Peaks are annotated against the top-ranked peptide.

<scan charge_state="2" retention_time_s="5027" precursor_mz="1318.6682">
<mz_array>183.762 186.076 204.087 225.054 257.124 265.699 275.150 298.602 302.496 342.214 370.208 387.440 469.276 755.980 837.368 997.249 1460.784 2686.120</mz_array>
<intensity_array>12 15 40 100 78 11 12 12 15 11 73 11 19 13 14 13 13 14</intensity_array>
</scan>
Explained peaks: 837.368 [y8]; 257.124 [b2]; 370.208 [b3]; 469.276 [b4]; 342.214 [a3]
Match: [Carbamidomethyl]-AQLVPLPPSTYVEFTVSGTDC[Carbamidomethyl]VAK
Certainty: 40%
Observed mass: 2635.322 Da

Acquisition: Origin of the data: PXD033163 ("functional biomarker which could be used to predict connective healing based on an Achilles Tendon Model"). This sample is of Homo sapiens origin. The sample: material: Achilles tendon biopsy; clinical group: acute Achilles tendon rupture; method: C18 nanoLC, Q Exactive HF, data-dependent HCD. Protein cleavage by trypsin. Fragmentation method: HCD.